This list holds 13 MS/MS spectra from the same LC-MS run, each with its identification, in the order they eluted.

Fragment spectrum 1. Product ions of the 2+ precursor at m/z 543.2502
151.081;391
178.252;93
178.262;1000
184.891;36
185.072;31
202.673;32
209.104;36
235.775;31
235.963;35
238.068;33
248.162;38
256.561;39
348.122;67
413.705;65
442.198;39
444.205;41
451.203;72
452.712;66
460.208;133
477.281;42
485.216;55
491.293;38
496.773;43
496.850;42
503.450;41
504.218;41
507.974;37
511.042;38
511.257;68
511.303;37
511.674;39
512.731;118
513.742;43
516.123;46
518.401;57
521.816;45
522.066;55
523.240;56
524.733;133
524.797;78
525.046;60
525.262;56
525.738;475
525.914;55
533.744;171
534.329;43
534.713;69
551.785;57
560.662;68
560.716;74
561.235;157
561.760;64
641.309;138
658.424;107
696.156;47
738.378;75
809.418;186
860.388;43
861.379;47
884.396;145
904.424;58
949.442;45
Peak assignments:
ion	m/z
y4	525.26
y6	738.38
y7	809.42
b3	348.12
b5	561.24
b8	904.42
b8^2	452.71
b8-17^2	444.21
Candidates:
1. M(+15.99)EANVKSQY, probable
Mods: oxidation on M1
Chemical formula: C45H72N12O17S
Protein's organism: Homo sapiens
Stretches of unproven order: M1-E2, N4-V5, K6-Q8

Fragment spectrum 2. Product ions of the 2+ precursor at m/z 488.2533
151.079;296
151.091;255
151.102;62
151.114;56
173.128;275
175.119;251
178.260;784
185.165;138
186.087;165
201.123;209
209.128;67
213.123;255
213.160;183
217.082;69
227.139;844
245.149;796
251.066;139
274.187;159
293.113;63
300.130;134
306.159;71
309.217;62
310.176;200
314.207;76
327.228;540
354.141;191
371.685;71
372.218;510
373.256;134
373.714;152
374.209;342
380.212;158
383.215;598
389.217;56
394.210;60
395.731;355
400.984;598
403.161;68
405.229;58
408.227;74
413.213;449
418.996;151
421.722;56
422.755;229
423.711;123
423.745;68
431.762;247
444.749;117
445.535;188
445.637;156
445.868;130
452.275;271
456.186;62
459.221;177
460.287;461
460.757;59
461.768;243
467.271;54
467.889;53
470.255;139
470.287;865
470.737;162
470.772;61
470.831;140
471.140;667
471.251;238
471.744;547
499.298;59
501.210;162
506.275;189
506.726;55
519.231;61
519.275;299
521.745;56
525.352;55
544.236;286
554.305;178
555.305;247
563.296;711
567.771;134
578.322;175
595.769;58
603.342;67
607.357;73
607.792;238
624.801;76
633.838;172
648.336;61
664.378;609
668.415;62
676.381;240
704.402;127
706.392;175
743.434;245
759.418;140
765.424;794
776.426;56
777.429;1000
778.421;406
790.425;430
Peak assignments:
ion	m/z
y1	175.12
y2	306.16
y3	405.23
y4	506.28
y5	563.30
y6	676.38
y7	790.43
b2	186.09
b3	300.13
b4	413.21
Candidates:
1. NANLGTVMR, probable
Mods: none
Chemical formula: C39H70N14O13S
Protein's organism: Homo sapiens
Stretches of unproven order: N1-A2

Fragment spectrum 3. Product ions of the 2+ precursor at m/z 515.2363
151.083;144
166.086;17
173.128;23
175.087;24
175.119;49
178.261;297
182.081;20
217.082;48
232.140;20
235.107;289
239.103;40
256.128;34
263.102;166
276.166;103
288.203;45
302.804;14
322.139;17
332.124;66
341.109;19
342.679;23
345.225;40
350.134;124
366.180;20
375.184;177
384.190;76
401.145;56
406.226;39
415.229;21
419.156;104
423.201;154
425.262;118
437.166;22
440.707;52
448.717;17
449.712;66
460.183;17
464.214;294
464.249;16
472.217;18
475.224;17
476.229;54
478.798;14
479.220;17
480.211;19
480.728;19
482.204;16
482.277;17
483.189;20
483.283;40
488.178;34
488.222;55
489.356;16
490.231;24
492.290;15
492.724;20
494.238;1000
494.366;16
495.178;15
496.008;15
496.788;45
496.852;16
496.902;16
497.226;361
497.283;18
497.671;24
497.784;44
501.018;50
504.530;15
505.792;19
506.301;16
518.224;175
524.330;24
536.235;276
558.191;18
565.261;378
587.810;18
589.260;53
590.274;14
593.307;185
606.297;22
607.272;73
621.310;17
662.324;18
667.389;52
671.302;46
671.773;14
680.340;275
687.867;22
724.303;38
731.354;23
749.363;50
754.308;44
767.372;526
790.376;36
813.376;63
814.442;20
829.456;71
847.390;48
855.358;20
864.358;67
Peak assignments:
ion	m/z
y1	175.12
y2	276.17
y3	423.20
y4	494.24
y5	593.31
y6	680.34
y7	767.37
y7^2	384.19
b2	263.10
b3	350.13
b4	437.17
b5	536.24
b6	607.27
b7	754.31
b8	855.36
y4-18	476.23
y6-18	662.32
y7-18	749.36
y7-18^2	375.18
y8-18^2	448.72
b3-18	332.12
b4-18	419.16
b5-18	518.22
b6-18	589.26
a2	235.11
a3	322.14
Candidates:
1. DFSSVAM(+15.99)TR, confident
Mods: oxidation on M7
Chemical formula: C42H68N12O16S
Protein's organism: Homo sapiens
Stretches of unproven order: D1-F2

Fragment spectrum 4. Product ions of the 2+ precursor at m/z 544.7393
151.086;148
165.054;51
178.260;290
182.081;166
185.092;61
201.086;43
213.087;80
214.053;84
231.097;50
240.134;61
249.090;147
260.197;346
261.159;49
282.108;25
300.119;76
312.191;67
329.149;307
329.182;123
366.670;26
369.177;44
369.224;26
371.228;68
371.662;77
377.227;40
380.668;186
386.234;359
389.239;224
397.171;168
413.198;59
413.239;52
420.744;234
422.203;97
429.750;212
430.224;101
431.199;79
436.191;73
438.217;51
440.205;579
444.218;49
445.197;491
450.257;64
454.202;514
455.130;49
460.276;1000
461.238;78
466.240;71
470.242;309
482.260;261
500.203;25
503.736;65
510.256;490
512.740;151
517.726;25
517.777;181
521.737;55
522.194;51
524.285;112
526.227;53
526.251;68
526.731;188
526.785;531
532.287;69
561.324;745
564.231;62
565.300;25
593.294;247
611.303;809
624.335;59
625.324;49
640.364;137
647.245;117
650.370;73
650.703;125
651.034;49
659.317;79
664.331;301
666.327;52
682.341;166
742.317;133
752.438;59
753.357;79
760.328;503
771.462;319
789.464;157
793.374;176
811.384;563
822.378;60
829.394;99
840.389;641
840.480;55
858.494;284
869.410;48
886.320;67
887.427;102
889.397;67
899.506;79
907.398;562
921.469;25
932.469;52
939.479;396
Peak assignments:
ion	m/z
y1	182.08
y2	329.15
y5	666.33
y6	753.36
y7	840.39
b2	249.09
b6	647.25
b7	760.33
b7^2	380.67
b8	907.40
b8^2	454.20
y7-18	822.38
b2-64	185.09
b7-18	742.32
b7-18^2	371.66
b8-18^2	445.20
p-64^2	512.74
Candidates:
1. TM(+15.99)SSSHLFY, confident
Mods: oxidation on M2
Chemical formula: C48H69N11O16S
Protein's organism: Homo sapiens
Stretches of unproven order: T1-M2, S5-H6
Likely also present: ETSPLTAEKL (2+, m/z 544.80): b2 231.10, y2 260.20, y3 389.24, y4 460.28, y5 561.32, y7 771.46, b8 829.39, y8 858.49

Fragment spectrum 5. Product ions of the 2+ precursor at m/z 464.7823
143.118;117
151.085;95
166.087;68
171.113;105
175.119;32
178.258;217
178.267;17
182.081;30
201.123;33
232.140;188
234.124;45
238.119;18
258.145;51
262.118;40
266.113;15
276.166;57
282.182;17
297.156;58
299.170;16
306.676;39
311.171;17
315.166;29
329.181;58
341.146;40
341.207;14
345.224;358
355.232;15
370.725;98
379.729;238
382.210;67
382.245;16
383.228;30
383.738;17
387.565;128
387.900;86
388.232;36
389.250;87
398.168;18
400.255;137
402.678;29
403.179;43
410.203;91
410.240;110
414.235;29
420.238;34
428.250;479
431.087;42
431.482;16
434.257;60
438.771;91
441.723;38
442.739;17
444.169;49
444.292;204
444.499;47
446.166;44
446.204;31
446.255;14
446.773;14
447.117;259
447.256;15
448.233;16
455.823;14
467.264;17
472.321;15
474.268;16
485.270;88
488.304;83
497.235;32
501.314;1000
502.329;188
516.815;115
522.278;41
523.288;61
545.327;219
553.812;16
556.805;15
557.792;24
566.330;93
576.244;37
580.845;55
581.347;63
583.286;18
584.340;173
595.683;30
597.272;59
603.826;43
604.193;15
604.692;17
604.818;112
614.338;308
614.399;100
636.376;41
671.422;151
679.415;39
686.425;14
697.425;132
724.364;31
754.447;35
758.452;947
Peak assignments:
ion	m/z
y1	175.12
y2	232.14
y3	345.22
y4	444.29
y5	501.31
y6	614.40
y7	671.42
y8	758.45
y8^2	379.73
b2	171.11
b3	258.15
b4	315.17
b5	428.25
b6	485.27
b7	584.34
b8	697.43
b9	754.45
y8-18^2	370.73
b4-18	297.16
b5-18	410.24
b6-18	467.26
b7-18	566.33
b8-18	679.42
a2	143.12
a5	400.26
Candidates:
1. AVSGLGVIGR, confident
Mods: none
Chemical formula: C40H73N13O12
Protein's organism: Homo sapiens
Stretches of unproven order: A1-V2

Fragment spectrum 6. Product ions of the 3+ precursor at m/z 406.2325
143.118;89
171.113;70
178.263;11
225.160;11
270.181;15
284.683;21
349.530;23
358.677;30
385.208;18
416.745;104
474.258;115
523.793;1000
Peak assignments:
ion	m/z
y7^2	416.75
y8^2	474.26
y9^2	523.79
y9^3	349.53
b2	171.11
b3	270.18
b4	385.21
a2	143.12
Candidates:
1. AVVDVRIGMTR, probable
Mods: none
Chemical formula: C51H93N17O15S
Protein's organism: Homo sapiens
Stretches of unproven order: A1-V2, V5-R11

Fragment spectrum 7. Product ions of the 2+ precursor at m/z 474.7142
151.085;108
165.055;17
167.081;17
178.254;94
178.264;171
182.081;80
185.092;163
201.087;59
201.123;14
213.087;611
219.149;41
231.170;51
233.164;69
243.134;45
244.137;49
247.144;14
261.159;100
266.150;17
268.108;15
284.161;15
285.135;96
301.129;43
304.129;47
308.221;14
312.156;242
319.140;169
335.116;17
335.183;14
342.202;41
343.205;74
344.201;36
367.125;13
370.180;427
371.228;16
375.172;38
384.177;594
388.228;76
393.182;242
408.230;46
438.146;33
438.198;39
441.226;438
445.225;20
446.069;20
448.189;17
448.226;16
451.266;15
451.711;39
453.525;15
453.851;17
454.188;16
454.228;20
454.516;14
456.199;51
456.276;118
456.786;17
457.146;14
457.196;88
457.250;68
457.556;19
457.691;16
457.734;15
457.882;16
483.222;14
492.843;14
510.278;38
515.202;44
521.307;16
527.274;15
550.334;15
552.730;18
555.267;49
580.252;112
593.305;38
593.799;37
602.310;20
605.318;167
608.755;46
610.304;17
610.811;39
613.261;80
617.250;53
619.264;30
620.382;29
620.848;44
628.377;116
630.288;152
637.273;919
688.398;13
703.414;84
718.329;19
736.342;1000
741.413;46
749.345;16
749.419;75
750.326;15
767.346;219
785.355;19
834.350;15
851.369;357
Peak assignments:
ion	m/z
y1	182.08
y2	319.14
y4	580.25
y5	637.27
y6	736.34
y7	851.37
b2	213.09
b3	312.16
b5	483.22
b6	630.29
b7	767.35
b7^2	384.18
y2-18	301.13
b6-17	613.26
b7-17	750.33
b7-18^2	375.17
a2	185.09
a3	284.16
internal FH	285.14
internal GNFH	456.20
Candidates:
1. PDVGNFHY, confident
Mods: none
Chemical formula: C44H57N11O13
Protein's organism: Homo sapiens
Stretches of unproven order: none

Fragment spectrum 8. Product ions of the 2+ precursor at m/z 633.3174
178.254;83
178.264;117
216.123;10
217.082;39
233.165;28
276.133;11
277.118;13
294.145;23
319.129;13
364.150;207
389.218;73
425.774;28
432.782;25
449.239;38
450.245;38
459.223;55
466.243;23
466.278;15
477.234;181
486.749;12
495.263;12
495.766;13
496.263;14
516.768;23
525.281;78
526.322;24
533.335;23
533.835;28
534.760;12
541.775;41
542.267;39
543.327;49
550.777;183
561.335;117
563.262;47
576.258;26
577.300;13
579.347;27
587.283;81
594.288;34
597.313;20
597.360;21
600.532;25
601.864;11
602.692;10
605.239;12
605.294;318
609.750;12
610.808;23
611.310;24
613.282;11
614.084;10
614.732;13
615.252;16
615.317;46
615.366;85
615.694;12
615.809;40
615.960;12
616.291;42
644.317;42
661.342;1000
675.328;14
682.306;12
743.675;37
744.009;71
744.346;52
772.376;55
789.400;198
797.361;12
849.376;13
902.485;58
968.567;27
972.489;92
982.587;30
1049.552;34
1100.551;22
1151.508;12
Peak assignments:
ion	m/z
y2	294.15
y3	450.25
y5	661.34
y6	789.40
y7	902.49
y8	1049.55
y8^2	525.28
b2	217.08
b3	364.15
b4	477.23
b5	605.29
b8	972.49
b8^2	486.75
b9	1100.55
b9^2	550.78
y2-18	276.13
y2-17	277.12
y5-17	644.32
y6-17	772.38
y8-17^2	516.77
b4-18	459.22
b5-18	587.28
b9-18^2	541.78
b9-17^2	542.27
a4	449.24
a5	577.30
internal FLQ	389.22
internal QPNR	496.26
Candidates:
1. SEFLQPNRQF, confident
Mods: none
Chemical formula: C57H84N16O17
Protein's organism: Homo sapiens
Stretches of unproven order: S1-E2, P6-N7

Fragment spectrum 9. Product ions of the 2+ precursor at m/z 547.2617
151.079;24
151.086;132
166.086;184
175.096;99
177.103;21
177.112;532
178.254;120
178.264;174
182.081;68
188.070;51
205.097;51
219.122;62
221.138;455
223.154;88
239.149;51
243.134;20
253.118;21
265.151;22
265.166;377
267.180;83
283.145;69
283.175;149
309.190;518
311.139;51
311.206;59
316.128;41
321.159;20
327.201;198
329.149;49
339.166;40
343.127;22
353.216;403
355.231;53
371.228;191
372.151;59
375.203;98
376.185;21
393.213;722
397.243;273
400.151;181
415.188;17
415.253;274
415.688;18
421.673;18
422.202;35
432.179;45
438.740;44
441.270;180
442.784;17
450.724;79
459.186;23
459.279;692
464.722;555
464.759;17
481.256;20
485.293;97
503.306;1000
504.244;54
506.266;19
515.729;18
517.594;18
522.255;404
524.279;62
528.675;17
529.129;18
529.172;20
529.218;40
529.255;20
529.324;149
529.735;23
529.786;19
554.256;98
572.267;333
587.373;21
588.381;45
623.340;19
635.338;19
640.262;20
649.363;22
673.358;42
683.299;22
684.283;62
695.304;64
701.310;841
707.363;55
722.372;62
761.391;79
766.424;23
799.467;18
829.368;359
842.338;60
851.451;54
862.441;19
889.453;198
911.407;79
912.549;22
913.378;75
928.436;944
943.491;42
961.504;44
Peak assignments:
ion	m/z
y1	166.09
y2	265.15
y3	393.21
y4	522.26
y5	635.34
y6	722.37
b3	372.15
b4	459.19
b5	572.27
b6	701.31
b7	829.37
b8	928.44
y3-18	375.20
y3-17	376.19
y4-18	504.24
b5-18	554.26
b6-18	683.30
b6-17	684.28
b8-17	911.41
Candidates:
1. NEQSLEQVF, confident
Mods: none
Chemical formula: C47H72N12O18
Protein's organism: Homo sapiens
Stretches of unproven order: N1-Q3

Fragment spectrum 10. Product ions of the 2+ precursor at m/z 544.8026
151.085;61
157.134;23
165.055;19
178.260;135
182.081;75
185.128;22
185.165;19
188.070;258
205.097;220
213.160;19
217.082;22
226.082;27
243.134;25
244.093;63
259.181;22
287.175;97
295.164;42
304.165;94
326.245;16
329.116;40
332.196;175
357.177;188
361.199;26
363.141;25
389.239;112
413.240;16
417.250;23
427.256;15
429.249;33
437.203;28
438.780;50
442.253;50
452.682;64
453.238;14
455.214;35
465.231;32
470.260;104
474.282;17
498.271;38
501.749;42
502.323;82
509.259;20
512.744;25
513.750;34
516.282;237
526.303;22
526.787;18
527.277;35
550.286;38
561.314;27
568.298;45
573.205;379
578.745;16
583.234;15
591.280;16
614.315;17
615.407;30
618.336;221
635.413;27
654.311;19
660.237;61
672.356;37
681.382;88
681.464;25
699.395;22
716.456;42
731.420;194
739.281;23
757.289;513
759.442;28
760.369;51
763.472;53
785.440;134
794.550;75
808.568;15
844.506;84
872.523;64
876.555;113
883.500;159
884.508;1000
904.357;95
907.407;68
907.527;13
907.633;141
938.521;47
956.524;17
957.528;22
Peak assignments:
ion	m/z
y1	205.10
y2	304.17
y3	417.25
y6	759.44
y7	872.52
b2	217.08
b6	672.36
b7	785.44
b8	884.51
internal DVLV	427.26
Candidates:
1. SEIKDVLVW, confident
Mods: none
Chemical formula: C51H81N11O15
Protein's organism: Homo sapiens
Stretches of unproven order: S1-E2, K4-V6
Likely also present: NEILGSLRW (2+, m/z 544.30): b2 244.09, b3 357.18, y2 361.20, b4 470.26, y3 474.28, y4 561.31, b6 614.32, y5 618.34, y6 731.42, y7 844.51, b8 883.50

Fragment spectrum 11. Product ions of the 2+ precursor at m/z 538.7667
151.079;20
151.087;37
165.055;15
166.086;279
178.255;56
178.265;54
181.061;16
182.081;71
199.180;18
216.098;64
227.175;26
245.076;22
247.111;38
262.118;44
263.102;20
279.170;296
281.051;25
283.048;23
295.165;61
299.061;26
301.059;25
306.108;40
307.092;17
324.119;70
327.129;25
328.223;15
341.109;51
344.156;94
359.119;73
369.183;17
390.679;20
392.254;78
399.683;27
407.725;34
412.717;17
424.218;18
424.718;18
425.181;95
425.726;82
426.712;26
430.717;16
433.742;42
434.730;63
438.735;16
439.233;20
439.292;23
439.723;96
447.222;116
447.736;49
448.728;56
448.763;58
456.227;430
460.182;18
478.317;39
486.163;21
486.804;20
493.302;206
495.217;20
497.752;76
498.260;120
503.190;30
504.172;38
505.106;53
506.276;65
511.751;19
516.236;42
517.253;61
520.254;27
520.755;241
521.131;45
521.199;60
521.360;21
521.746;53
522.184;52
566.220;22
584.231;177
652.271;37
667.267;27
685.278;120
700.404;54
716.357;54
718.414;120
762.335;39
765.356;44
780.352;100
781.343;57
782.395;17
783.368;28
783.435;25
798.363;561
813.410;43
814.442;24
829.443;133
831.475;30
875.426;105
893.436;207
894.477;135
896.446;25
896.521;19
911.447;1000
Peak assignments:
ion	m/z
y1	166.09
y2	279.17
y3	392.25
y4	493.30
y6	718.41
b2	245.08
b3	359.12
b5	584.23
b6	685.28
b7	798.36
b8	911.45
y6-18	700.40
y7-18	814.44
b3-18	341.11
b5-18	566.22
b6-18	667.27
b7-18	780.35
b7-17	781.34
b8-18	893.44
internal LL-28	199.18
internal LL	227.18
internal DNP	327.13
internal TLL	328.22
Candidates:
1. EDNPQTLLF, confident
Mods: none
Chemical formula: C48H73N11O17
Stretches of unproven order: E1-D2, P4-Q5

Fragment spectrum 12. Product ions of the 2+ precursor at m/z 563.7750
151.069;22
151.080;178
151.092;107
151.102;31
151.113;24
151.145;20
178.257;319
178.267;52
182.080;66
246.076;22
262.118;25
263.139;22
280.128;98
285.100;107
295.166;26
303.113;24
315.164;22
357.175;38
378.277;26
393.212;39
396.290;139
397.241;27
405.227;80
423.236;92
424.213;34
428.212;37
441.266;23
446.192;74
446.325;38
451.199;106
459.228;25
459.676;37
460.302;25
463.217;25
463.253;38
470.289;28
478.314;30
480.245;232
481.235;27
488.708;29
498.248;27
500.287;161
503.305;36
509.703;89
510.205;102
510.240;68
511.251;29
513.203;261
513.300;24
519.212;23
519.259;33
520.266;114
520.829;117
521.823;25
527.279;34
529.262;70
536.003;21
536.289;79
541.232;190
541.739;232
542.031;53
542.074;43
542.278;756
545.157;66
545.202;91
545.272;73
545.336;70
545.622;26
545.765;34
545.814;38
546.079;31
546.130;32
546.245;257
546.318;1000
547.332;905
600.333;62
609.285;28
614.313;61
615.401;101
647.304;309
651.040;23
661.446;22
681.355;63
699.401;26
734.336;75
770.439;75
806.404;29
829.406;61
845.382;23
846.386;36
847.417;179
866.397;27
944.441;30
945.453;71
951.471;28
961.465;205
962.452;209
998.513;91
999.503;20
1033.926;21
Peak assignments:
ion	m/z
y2	280.13
y3	393.21
y4	480.25
y5	609.29
b5	647.30
b6	734.34
b7	847.42
b8	961.47
y2-18	262.12
y4-17	463.22
b7-18	829.41
b8-17	944.44
Candidates:
1. QEFLESLNF, probable
Mods: none
Chemical formula: C52H75N11O17
Protein's organism: Homo sapiens
Stretches of unproven order: Q1-L4

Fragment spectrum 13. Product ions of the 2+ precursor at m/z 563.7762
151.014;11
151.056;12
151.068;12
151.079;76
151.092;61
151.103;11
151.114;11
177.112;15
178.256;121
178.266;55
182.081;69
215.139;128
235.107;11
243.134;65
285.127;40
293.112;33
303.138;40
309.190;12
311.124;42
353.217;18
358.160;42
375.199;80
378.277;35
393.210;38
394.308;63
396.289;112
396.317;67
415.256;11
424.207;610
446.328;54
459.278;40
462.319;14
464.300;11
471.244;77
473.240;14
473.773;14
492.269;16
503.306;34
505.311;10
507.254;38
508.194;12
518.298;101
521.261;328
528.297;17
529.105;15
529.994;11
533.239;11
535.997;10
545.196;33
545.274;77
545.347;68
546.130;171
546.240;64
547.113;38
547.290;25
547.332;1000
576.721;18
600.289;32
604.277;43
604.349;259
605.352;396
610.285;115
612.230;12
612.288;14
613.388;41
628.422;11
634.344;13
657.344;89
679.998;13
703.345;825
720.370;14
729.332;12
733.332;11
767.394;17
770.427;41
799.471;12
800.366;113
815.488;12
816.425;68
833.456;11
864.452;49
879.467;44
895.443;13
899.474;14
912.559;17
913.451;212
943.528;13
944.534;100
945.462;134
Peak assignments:
ion	m/z
y1	182.08
y2	311.12
y3	424.21
y6	767.39
y7	864.45
b5	604.28
b6	703.35
b7	816.43
b8	945.46
y2-18	293.11
a2	235.11
Candidates:
1. DFPPFVLEY, confident
Mods: none
Chemical formula: C57H75N9O15
Protein's organism: Homo sapiens
Stretches of unproven order: D1-F2, P4-F5
Likely also present: FVPFLPLEY (2+, m/z 562.81): y4 521.26, b5 604.35, y5 634.34, b8 943.53

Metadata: Source organism: Homo sapiens. Recorded for this sample: material: brain tumor tissue; clinical group: medulloblastoma; extract: HLA class I immunoprecipitation (W6/32). Which protease was used? None; the peptides were measured undigested. The instrument in this experiment was Orbitrap Fusion Lumos; ions were fragmented by CID.